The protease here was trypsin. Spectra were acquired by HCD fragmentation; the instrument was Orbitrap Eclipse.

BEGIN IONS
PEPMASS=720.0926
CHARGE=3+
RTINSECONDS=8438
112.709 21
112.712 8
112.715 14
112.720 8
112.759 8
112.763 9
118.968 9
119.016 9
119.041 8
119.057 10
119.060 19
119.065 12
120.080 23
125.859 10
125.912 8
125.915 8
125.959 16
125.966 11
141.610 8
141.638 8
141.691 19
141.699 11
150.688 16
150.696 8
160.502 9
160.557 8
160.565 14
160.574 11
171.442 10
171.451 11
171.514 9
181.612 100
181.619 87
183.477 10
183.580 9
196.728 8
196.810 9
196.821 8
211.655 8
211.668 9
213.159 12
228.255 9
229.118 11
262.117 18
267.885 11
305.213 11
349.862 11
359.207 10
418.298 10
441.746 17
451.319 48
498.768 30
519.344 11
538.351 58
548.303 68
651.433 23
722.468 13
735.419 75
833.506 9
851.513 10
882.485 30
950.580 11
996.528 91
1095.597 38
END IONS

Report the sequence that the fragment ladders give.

Precursor m/z = 720.0926, charge = 3+, neutral mass = 2157.256 Da.

Here is the y series, read from the C-terminus and starting from water plus a proton (19.018):
y1 451.319: +432.301 = K(+304.21)
y2 538.351: +87.032 = S
y3 651.433: +113.082 = L/I
y4 722.468: +71.035 = A
y5 851.513: +129.045 = E
y6 950.580: +99.067 = V
Delta mass, final y ion to intact peptide (MH+): 1207.68 = an unassigned stretch

b series from the N-terminal end, starting value H+ (1.007):
b1 418.298: +417.291 = L/I with the terminal +304.21
b2 519.344: +101.046 = T
b4 735.419: +216.075 = a gap that could be D + T, or E + S
b5 882.485: +147.066 = F
b6 996.528: +114.043 = N
b7 1095.597: +99.069 = V

Joining the ladders at b 1095.597 and y 950.580: 113.09 = L/I

From these steps alone: [TMTpro]-LT<216.075>FNVLVEALSK[TMTpro]. L = Leu or Ile.

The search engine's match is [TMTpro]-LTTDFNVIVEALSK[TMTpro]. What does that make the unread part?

TD weighs 216.075, for the gap of 216.075.
Total: 2157.254 Da calculated, 2157.256 Da from the precursor.

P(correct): 99%
Assignments: imm F 120.080; cleaved tag 305.213; b1 418.298; y1 451.319; b2 519.344; y2 538.351; y3 651.433; y4 722.468; b4 735.419; y5-18 833.506; y5 851.513; b5 882.485; y6 950.580; b6 996.528; b7 1095.597